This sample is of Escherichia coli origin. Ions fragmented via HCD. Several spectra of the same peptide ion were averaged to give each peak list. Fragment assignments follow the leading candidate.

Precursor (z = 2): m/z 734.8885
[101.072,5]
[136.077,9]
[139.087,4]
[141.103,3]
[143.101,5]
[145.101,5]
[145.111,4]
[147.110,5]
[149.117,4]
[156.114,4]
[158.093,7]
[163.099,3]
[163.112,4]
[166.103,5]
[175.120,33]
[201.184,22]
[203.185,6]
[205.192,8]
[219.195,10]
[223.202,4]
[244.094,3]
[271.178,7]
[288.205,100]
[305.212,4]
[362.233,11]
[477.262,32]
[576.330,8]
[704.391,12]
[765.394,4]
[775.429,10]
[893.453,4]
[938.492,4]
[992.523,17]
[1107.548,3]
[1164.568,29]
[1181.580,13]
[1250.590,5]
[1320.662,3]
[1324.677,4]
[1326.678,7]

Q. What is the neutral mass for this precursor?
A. 1467.762 Da, the result of (m/z minus 1.00728) times 2.

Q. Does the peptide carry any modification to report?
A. Yes, specifically an iTRAQ 8-plex tag on the N-terminus.

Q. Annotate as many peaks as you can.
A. 175.120 (y1+) | 288.205 (y2+) | 765.394 (y6+) | 893.453 (y7+) | 992.523 (y8+) | 1107.548 (y9+) | 362.233 (b1+) | 477.262 (b2+) | 576.330 (b3+) | 704.391 (b4+) | 775.429 (b5+) | 938.492 (b6+) | 1181.580 (b8+) | 158.093 (y1-NH3+) | 271.178 (y2-NH3+) | 1164.568 (b8-NH3+) | 244.094 (internal-QD) | 101.072 (imm. Q) | 136.077 (imm. Y) | 305.212 (cleaved tag)

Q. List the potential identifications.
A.
1) [+304.2054]-GDVQAYQDIR, probability 99%